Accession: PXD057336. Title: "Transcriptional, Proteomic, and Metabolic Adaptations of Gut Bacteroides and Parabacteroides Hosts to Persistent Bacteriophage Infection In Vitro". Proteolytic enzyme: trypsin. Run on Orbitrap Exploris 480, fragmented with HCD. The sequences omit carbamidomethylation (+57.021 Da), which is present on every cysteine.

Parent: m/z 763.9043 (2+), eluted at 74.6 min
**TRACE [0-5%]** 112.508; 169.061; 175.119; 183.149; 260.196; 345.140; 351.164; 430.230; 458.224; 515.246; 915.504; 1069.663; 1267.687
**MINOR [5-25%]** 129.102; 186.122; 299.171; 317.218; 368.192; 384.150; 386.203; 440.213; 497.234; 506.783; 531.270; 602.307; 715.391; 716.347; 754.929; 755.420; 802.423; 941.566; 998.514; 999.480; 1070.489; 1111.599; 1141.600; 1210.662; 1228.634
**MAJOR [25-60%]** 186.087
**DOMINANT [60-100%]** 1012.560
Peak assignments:
175.12  y1 +R
531.27  y4 +PMQ
602.31  y5 +A
715.39  y6 +L
802.42  y7 +S
915.50  y8 +I
1012.56  y9 +P
506.78  y9^2+
1141.60  y10 +E
1228.63  y11 +S
186.09  b2 +AN
299.17  b3 +L
386.20  b4 +S
515.25  b5 +E
169.06  b2-NH3
368.19  b4-H2O
497.23  b5-H2O
ID: ANLSEPISLAPMQR
Confidence: confident, 99%
Competing matches: nothing close
Calculated monoisotopic mass: 1525.7923 Da; Error: +1.2 ppm; Explained intensity: 60%; Bonds covered: 10 of 13; Organism: Bacteroides intestinalis; Measured neutral mass: 1525.794 Da
Probable second peptide in the scan: GGETLKPSIDLVGKI, charge 2, m/z 763.94; its peaks: y2 260.20, y3 317.22, b4 345.14, b5 458.22, y9 941.57, b10 998.51, y10 1069.66, b11 1111.60, b12 1210.66, b13 1267.69